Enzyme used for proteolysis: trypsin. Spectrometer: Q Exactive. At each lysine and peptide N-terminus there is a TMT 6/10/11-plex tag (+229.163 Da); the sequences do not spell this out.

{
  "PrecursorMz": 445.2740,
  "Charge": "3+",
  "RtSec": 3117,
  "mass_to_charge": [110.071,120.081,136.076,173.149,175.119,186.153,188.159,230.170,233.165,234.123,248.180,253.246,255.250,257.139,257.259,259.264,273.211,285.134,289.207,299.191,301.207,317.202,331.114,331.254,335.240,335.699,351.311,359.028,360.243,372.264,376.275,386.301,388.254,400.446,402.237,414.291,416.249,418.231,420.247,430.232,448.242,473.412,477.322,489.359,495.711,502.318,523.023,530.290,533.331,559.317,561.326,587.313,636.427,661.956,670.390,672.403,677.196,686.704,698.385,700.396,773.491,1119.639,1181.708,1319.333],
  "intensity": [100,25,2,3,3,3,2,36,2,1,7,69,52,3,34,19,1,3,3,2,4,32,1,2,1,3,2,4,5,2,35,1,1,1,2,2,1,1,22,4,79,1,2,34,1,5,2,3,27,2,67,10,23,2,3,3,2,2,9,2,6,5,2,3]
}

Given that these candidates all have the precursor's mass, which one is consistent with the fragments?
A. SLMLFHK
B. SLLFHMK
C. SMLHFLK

Candidate C.

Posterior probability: 0.99
Fragment annotation: 110.071 (imm. H); 120.081 (imm. F); 230.170 (whole tag); 257.139 (int(HF-CO)); 285.134 (int(HF)); 289.207 (a(1)+); 317.202 (b(1)+); 376.275 (y(1)+); 420.247 (a(2)+); 430.232 (b(2)-H2O+); 448.242 (b(2)+); 489.359 (y(2)+); 533.331 (a(3)+); 561.326 (b(3)+); 636.427 (y(3)+); 670.390 (a(4)+); 698.385 (b(4)+); 773.491 (y(4)+)